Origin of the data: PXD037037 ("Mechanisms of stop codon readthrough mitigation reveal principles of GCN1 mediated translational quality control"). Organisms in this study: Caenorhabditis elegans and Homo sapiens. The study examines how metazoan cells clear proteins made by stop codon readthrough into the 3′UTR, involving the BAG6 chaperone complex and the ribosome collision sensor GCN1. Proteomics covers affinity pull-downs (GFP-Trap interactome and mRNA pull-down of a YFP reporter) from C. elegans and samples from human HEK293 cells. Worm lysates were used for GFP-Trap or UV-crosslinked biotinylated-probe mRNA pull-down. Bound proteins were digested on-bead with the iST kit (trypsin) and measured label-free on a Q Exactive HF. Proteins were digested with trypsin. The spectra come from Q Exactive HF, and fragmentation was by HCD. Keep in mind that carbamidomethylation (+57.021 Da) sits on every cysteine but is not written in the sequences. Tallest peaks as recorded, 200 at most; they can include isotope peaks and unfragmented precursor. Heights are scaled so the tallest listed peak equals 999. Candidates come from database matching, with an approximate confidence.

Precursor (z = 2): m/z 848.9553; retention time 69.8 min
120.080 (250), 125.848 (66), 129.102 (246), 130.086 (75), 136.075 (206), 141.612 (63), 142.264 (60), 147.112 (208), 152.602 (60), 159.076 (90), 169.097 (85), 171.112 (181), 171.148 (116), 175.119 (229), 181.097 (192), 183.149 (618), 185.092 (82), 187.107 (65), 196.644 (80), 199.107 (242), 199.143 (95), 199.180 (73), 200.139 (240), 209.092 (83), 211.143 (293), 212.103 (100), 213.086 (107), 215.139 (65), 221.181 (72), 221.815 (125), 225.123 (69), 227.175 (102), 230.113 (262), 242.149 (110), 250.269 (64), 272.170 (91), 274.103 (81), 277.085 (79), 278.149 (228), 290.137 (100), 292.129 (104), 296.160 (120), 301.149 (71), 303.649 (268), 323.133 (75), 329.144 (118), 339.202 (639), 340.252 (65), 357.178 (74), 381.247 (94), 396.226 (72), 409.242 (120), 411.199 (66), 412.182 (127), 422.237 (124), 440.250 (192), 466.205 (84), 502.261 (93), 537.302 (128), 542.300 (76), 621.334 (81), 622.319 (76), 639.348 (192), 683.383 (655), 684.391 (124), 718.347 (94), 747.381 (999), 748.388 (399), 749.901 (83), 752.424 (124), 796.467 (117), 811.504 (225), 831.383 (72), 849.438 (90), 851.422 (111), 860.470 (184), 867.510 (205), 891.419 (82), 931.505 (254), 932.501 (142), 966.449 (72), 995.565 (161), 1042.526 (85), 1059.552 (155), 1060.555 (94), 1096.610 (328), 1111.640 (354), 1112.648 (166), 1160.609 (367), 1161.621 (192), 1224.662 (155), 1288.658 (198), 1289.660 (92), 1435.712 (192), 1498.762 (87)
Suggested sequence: PTPIQTQAIPAIM(+15.99)SGR (near certain, 99%)
Formula: C73H125N21O23S
Theoretical neutral mass: 1695.8978 Da
Share of listed intensity explained: 49%
Protein: Probable ATP-dependent RNA helicase DDX46 (DDX46, Q7L014)
Protein positions: 395-410
Protein's organism: Homo sapiens
Neutral mass: 1695.896 Da
Order taken from the database: P1-T2, P10-I12, M13-G15
Peak assignments:
| m/z | ion |
|---|---|
| 171.112 | a2 |
| 175.119 | y1 |
| 181.097 | b2-H2O |
| 199.107 | b2 |
| 278.149 | b3-H2O |
| 296.160 | b3 |
| 301.149 | internal-TQA |
| 339.202 | internal-PIQ |
| 381.247 | a4 |
| 409.242 | b4 |
| 440.250 | internal-TPIQ |
| 466.205 | y4 |
| 537.302 | b5 |
| 621.334 | b6-NH3 |
| 639.348 | internal-PIQTQA |
| 683.383 | y7-CH4SO |
| 684.391 | y7-CH4SO M+1 |
| 747.381 | y7 |
| 748.388 | y7 M+1 |
| 749.901 | y14²⁺ |
| 796.467 | y8-CH4SO |
| 860.470 | y8 |
| 931.505 | y9 |
| 932.501 | y9 M+1 |
| 995.565 | y10-CH4SO |
| 1042.526 | y10-NH3 |
| 1059.552 | y10 |
| 1060.555 | y10 M+1 |
| 1096.610 | y11-CH4SO |
| 1160.609 | y11 |
| 1161.621 | y11 M+1 |
| 1224.662 | y12-CH4SO |
| 1288.658 | y12 |
| 1289.660 | y12 M+1 |